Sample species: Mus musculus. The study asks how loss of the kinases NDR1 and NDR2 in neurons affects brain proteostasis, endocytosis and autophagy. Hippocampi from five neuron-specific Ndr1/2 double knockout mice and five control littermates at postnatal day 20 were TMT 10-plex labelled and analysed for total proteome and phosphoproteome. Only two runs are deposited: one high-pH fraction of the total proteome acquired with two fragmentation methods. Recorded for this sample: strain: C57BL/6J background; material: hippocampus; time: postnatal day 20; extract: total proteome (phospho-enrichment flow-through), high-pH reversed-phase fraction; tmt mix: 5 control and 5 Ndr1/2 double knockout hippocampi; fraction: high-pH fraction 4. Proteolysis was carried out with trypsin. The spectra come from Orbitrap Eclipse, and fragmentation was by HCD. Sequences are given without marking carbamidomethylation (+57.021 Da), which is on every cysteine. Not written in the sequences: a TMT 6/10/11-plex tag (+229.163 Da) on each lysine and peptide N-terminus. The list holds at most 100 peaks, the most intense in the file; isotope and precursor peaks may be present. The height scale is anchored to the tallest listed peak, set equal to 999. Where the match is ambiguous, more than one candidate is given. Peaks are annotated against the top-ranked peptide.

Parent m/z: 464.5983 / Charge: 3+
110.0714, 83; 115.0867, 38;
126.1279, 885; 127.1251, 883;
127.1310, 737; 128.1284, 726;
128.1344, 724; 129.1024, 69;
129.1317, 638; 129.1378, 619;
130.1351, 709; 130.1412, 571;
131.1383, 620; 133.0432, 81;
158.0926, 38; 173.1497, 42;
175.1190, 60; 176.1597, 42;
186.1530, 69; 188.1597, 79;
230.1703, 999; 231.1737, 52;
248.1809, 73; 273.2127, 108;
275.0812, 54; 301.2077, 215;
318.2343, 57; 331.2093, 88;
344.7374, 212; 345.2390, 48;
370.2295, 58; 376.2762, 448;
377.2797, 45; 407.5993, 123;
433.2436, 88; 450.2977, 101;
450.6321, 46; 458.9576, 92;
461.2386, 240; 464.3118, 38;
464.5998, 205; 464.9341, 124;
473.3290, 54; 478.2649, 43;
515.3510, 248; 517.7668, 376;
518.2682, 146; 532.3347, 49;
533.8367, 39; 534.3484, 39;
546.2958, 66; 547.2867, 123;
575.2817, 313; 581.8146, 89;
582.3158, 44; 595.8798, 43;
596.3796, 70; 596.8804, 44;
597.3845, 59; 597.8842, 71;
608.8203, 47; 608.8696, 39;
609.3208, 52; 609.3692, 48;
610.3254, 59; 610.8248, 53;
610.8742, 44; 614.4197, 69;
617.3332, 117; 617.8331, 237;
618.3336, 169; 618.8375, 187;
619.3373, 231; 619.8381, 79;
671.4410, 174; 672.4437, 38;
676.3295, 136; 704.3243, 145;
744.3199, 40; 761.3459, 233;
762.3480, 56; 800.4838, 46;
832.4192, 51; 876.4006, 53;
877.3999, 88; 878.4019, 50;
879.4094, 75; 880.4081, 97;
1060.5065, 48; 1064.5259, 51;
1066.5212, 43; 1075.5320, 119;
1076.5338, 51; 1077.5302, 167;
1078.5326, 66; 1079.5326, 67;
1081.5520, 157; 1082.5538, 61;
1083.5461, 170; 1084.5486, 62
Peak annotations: 376.28 y(1), 344.74 y(4)^2, 546.30 y(7)^2, 301.21 b(1), 461.24 b(2), 575.28 b(3), 704.32 b(4), 761.35 b(5), 515.35 y(2)-NH3, 614.42 y(3)-NH3, 671.44 y(4)-NH3, 800.48 y(5)-NH3, 744.32 b(5)-NH3, 273.21 a(1), 433.24 a(2), 547.29 a(3), 676.33 a(4), 464.60 precursor^3, 133.04 imm(C(cam)), 230.17 cleaved tag, 126.13 reporter ion, 127.13 reporter ion, 127.13 reporter ion, 128.13 reporter ion, 128.13 reporter ion, 129.13 reporter ion, 129.14 reporter ion, 130.14 reporter ion, 130.14 reporter ion, 131.14 reporter ion, 231.17 cleaved tag M+1, 345.24 y(4)^2 M+1, 377.28 y(1) M+1, 464.93 precursor^3 M+1, 672.44 y(4)-NH3 M+1, 762.35 b(5) M+1
Call: ACNEGVRK
Estimated probability: 99%
Mods: only the fixed ones
Theoretical neutral mass: 1390.7757 Da
Precursor mass error: -1.9 ppm
Intensity explained: 69%
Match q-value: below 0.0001
From protein: Ephexin-1 (Ngef, Q8CHT1)
Residues: 453-460
Observed mass: 1390.773 Da
Residues whose order the peaks leave open: V6-R7